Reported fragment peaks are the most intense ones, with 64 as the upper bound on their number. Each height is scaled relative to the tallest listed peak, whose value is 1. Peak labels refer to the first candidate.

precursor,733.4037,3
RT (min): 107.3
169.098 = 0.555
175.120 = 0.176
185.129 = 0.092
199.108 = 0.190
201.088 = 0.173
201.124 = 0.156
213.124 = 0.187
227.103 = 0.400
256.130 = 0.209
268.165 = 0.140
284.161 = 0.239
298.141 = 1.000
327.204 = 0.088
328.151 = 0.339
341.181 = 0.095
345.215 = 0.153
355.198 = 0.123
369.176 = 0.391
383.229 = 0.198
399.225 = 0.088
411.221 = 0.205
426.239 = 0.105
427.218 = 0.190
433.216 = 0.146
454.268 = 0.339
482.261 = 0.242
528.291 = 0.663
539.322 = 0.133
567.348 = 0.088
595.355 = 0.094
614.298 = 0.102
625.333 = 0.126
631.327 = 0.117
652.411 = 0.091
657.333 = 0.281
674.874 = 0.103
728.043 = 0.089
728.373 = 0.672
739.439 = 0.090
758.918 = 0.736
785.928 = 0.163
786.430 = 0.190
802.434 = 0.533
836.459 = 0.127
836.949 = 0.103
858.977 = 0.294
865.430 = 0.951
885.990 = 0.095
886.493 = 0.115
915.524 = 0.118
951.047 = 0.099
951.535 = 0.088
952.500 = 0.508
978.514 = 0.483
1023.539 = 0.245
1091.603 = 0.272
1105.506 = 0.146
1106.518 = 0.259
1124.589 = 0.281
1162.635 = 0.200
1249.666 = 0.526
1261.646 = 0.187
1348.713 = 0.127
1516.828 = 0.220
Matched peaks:
y1 +R 175.120
y4 +PQQ 528.291
y5 +E 657.333
y6 +A 728.373
y7 +H 865.430
y7(2+) 433.216
y8 +L 978.514
y9 +L 1091.603
y10 +A 1162.635
y11 +S 1249.666
y11(2+) 625.333
y12(2+) +V 674.874
y14 +PA 1516.828
y14(2+) 758.918
y15(2+) +S 802.434
y16(2+) +L 858.977
y17(2+) +L 915.524
y18(2+) +A 951.047
b2 +AP 169.098
b3 +E 298.141
b4 +A 369.176
b5 +L 482.261
a4 341.181
a5 454.268
internal AL 185.129
internal PE-CO 199.108
internal EA 201.088
internal LS 201.124
internal PE 227.103
internal SPA 256.130
internal PAV 268.165
internal SPAV 355.198
internal PAVSA 426.239
internal PAVSAL 539.322
Sequence: APEALLSPAVSALLHAEPQQR - very high, 99%
Modifications: none | Error: +1.7 ppm | Source protein: Fatty acid synthase (A0A8R2R2F9) | Order taken from the database: A1-P2, P8-A9, P18-Q20

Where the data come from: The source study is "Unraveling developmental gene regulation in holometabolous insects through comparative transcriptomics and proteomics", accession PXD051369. Sampled organism(s): Bombyx mori. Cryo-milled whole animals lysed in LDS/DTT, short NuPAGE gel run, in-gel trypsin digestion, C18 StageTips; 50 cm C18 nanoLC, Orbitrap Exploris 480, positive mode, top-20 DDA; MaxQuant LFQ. Experimental condition: material: whole animal; time: pupa, day 3 post-pupation; stage: pupa. Proteolytic enzyme: trypsin. Spectra from Orbitrap Exploris 480, fragmentation method HCD.